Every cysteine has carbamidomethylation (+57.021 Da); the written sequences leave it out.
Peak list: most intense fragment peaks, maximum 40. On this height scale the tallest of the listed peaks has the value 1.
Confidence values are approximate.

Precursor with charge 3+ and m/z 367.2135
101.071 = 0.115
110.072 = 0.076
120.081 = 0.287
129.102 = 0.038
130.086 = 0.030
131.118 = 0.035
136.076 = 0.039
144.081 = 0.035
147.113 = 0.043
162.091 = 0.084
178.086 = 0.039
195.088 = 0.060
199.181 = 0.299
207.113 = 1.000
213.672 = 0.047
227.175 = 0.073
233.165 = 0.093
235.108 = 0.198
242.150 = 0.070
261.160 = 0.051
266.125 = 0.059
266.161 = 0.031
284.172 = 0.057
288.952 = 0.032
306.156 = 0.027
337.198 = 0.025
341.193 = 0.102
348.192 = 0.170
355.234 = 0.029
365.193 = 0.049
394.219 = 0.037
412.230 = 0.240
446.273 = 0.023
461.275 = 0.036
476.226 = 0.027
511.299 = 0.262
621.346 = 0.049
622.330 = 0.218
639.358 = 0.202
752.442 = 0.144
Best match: SFLLQVAGHK [secure, 99%]
Modified residues: none; Molecular formula: C51H82N14O13; Calculated mass: 1098.6186 Da; Precursor mass error: +0.1 ppm; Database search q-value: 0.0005; Residues the ladder does not order: S1-F2
Annotation: 101.071 [Imm-Q]; 110.072 [Imm-H]; 120.081 [Imm-F]; 129.102 [y1-H2O]; 130.086 [y1-NH3]; 147.113 [y1]; 195.088 [internal GH]; 199.181 [internal LL-CO]; 207.113 [a2]; 227.175 [internal LL]; 233.165 [internal FL-CO]; 235.108 [b2]; 242.150 [internal LQ]; 261.160 [internal FL]; 266.125 [internal AGH]; 266.161 [y2-H2O]; 284.172 [y2]; 341.193 [y3]; 348.192 [b3]; 355.234 [internal LLQ]; 365.193 [internal VAGH]; 394.219 [y4-H2O]; 412.230 [y4]; 461.275 [b4]; 511.299 [y5]; 622.330 [y6-NH3]; 639.358 [y6]; 752.442 [y7]

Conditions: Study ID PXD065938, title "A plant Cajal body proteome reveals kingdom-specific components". Origin (species): Nicotiana benthamiana. Sample details: material: leaf; extract: streptavidin-enriched biotinylated proteins; treatment: biotin labelling; method: Q Exactive HF, top7; pooled peak list. Proteolysis: trypsin. The peak lists were processed by MaxQuant, which moves fragments of known charge to their 1+ m/z.